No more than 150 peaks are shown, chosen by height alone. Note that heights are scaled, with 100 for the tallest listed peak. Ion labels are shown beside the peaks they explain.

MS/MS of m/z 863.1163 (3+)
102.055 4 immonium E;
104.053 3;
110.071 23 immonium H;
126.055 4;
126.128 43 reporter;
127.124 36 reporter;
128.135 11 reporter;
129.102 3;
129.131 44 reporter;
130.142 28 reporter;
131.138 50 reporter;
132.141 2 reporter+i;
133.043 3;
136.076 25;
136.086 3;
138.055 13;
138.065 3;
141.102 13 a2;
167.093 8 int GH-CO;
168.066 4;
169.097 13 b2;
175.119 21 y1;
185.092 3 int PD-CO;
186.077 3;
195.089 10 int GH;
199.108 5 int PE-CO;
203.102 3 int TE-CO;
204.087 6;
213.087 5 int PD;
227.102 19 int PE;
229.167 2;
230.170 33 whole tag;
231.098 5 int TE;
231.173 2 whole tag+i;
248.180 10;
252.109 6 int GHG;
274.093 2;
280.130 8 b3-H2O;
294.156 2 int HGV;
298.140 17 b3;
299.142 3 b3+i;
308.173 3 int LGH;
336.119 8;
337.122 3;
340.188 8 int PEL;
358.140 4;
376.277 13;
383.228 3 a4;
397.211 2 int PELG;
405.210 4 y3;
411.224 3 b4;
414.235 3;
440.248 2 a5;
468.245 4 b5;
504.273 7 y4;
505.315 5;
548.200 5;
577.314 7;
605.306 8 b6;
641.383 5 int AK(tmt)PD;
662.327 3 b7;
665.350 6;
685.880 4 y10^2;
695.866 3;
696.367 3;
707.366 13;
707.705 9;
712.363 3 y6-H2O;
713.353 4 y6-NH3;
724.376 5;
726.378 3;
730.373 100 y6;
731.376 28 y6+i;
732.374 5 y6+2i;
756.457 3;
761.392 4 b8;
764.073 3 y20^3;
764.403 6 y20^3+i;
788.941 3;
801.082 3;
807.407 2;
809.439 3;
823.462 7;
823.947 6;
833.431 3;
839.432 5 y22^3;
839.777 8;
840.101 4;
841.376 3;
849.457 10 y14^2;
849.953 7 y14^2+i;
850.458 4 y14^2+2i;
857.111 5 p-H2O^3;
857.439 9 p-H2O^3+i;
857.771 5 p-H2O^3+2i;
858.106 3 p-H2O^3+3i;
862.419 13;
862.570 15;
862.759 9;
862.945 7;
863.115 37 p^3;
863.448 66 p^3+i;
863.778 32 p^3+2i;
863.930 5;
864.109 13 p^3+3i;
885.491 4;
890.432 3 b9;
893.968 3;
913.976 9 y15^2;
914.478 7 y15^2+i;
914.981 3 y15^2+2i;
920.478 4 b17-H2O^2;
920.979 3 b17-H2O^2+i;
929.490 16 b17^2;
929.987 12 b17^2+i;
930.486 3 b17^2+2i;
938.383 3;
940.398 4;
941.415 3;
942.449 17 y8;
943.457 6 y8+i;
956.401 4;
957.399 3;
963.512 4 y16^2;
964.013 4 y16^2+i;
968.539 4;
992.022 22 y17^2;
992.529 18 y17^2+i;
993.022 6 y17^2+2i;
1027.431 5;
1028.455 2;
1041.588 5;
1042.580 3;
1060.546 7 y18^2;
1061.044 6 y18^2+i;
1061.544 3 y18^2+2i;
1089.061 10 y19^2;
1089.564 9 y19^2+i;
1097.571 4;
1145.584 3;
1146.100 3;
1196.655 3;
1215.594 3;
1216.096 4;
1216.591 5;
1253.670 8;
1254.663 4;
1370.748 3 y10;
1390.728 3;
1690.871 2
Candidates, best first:
#1 APELGHGVEGGNVAK(tmt)PDPEVTER (0.99)
PTMs: a TMT 6/10/11-plex tag on K15 | Elemental formula: C108[13C]4H180N31[15N]O38 | Theoretical neutral mass: 2586.3241 Da | Bond coverage: 15 of 22 | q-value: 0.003 | Taxon: Bos taurus | Residues whose order the peaks leave open: G10-V13, A14-K15, P16-D17, P18-E19, T21-E22

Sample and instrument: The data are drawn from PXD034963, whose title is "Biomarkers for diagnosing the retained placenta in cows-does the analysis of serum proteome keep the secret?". Taxonomy: Bos taurus. Sample conditions: material: serum; time: 12-24 h after calving; mixed groups: retained placenta and physiologic puerperium samples plus pooled internal standard. Digestion protease: trypsin. The data come from Q Exactive.